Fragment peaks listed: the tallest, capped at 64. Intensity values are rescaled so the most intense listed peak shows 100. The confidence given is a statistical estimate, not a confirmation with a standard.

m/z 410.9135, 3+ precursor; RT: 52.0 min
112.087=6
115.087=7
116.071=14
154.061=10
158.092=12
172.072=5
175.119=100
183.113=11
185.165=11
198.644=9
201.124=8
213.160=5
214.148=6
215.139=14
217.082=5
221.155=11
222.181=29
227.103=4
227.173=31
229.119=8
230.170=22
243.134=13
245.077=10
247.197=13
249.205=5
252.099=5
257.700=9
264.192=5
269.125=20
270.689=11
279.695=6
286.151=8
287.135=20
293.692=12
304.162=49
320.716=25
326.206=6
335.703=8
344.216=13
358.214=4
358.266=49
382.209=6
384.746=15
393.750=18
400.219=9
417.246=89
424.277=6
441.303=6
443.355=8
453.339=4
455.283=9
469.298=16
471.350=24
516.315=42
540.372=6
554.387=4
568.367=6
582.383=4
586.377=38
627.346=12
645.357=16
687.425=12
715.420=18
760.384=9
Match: [+229.1629]-KLDEVIER - likely, 70%; or K[+229.1629]LDEVIER - unlikely, 25%
Annotated peaks for the leading candidate: 175.119: y1; 304.162: y2; 417.246: y3; 516.315: y4; 645.357: y5; 760.384: y6; 358.266: b1; 471.350: b2; 586.377: b3; 293.692: b3++; 715.420: b4; 358.214: b4++; 158.092: y1-NH3; 286.151: y2-H2O; 287.135: y2-NH3; 400.219: y3-NH3; 627.346: y5-H2O; 453.339: b2-H2O; 227.173: b2-H2O++; 568.367: b3-H2O; 455.283: b6-H2O++; 443.355: a2; 687.425: a4; 185.165: internal VI-CO; 201.124: internal LD-CO; 213.160: internal VI; 215.139: internal IE-CO; 217.082: internal DE-CO; 229.119: internal LD; 243.134: internal IE; 245.077: internal DE; 112.087: immonium R-NH3; 230.170: cleaved tag

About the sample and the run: Sample origin: Drosophila melanogaster. Conditions of this sample: extract: iPOND streptavidin pull-down of EdU-labelled nascent chromatin; multiplexed conditions: EdU pulse and thymidine chase replicates. The peptides come from proteins digested with trypsin. Fragmentation mode: HCD.